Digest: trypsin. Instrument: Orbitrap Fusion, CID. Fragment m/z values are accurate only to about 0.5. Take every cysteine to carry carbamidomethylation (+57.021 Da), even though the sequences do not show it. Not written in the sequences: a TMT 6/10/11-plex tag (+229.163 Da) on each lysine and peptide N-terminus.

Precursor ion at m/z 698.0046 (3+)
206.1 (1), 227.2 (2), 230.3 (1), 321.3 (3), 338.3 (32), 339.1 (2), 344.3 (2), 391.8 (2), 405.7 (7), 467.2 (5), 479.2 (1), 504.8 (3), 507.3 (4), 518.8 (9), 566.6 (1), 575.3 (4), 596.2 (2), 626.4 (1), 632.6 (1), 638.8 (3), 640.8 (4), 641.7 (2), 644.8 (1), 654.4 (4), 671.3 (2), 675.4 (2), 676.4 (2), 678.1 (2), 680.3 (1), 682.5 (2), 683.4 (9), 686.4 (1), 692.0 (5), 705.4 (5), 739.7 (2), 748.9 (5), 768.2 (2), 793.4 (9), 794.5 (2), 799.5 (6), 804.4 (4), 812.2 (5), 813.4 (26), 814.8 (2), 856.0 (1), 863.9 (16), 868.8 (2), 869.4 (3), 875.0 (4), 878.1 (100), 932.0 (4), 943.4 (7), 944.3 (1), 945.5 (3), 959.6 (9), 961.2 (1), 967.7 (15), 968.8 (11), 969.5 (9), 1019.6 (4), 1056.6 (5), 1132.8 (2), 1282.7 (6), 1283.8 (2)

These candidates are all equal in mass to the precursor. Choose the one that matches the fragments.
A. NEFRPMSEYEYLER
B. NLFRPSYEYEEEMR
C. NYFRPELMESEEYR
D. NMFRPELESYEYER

Selected: C, NYFRPELMESEEYR.

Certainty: firm
Annotated peaks:
b12 2+ 878.1
y2 338.3
b11 2+ 813.4
b13 2+ 959.6
y5 683.4
b6 2+ 518.8
y12 2+ 793.4
y7 943.4
y10 1282.7
b9 2+ 705.4
y8 1056.6
y3 467.2
b10 2+ 748.9
b8 2+ 640.8
y13 2+ 875.0
b2 507.3
b7 2+ 575.3
b6-NH3 1019.6
b3 654.4
y2-NH3 321.3
b1 344.3
y10 isotope 1283.8
y7 isotope 944.3